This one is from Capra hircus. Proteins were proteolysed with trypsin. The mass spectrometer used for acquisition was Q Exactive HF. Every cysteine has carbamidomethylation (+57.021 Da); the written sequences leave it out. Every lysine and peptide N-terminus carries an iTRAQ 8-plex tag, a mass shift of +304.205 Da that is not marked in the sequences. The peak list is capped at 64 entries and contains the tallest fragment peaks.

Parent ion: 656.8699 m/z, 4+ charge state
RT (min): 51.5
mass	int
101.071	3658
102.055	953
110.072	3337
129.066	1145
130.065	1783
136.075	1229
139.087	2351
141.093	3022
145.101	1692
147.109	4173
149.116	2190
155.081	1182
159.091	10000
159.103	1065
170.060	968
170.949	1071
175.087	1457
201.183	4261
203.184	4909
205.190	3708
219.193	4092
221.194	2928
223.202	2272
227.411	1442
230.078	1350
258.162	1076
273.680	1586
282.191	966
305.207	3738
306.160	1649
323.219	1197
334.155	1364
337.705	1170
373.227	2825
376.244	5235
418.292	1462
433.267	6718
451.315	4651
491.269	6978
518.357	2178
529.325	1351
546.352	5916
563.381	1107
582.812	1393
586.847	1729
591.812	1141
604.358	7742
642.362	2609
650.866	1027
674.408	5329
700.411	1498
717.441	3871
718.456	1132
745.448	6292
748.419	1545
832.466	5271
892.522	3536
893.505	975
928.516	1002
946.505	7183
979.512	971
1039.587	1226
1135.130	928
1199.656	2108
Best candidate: not identified
Neutral mass: 2623.450 Da